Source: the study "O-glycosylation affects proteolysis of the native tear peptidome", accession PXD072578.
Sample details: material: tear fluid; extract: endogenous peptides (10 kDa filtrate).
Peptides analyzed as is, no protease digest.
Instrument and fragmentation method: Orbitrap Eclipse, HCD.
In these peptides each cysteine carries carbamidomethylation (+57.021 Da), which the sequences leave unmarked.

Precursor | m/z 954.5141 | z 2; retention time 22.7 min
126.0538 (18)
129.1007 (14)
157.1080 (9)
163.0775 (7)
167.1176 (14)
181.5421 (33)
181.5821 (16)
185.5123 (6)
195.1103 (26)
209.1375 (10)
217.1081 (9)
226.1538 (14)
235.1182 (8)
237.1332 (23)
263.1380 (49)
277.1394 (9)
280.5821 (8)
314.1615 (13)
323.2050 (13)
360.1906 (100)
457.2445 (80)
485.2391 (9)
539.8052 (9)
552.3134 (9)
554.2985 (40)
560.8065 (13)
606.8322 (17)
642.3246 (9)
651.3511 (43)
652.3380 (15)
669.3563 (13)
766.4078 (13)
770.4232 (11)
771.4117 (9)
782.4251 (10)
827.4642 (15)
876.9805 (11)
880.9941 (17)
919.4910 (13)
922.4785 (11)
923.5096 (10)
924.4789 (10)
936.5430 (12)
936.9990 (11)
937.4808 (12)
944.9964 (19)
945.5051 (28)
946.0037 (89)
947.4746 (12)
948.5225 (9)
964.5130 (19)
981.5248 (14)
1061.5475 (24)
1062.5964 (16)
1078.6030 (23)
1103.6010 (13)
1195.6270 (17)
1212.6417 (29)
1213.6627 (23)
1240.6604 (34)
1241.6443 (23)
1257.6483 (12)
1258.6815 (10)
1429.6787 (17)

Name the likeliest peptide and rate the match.
RPPKPGGHHRHPPPPPF
Posterior probability: 0.99

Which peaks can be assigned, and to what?
263.14 (y2+), 360.19 (y3+), 457.24 (y4+), 554.30 (y5+), 651.35 (y6+), 827.46 (b8+), 964.51 (b9+), 560.81 (b10++), 237.13 (b2-NH3+), 1103.60 (b10-NH3+), 1240.66 (b11-NH3+), 669.36 (b12-NH3++), 766.41 (b14-NH3++), 945.51 (parent-H2O++), 946.00 (parent-NH3++), 226.15 (int(PK)), 235.12 (int(HP)), 323.21 (int(PPK)), 642.32 (int(PGGHHR))

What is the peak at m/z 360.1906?
m/z: 360.1906 | Ion: y3+ | Description: the last 3 residues (PPF), charge 1+